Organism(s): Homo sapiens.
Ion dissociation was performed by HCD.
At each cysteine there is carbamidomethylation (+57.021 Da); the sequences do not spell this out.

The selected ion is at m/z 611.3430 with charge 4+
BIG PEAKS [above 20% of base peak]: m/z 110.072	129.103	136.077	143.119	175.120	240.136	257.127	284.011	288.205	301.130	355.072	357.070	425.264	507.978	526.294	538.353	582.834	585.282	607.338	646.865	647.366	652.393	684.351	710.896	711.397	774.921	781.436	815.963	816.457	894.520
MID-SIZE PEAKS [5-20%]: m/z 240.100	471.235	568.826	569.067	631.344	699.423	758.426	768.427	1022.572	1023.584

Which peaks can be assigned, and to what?
175.120 y1+ +R, 288.205 y2+ +L, 425.264 y3+ +H, 538.353 y4+ +I, 652.393 y5+ +N, 781.436 y6+ +E, 894.520 y7+ +L, 1022.572 y8+ +Q, 815.963 y14++, 471.235 b4+, 585.282 b5+ +N, 684.351 b6+ +V, 526.294 b10++, 582.834 b11++ +L, 646.865 b12++ +Q, 710.896 b13++ +Q, 774.921 b14++ +Q, 631.344 y10-NH3++, 758.426 y13-H2O++, 143.119 a2+, 240.136 internal-PAA, 257.127 internal-QQ, 301.130 internal-YH, 110.072 immonium H, 136.077 immonium Y, 647.366 b12++ isotope, 711.397 b13++ isotope, 816.457 y14++ isotope, 1023.584 y8+ isotope

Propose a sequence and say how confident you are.
AVYHNVKPAALQQQLENIHLR
Est. probability: 99%
Also possible: none in contention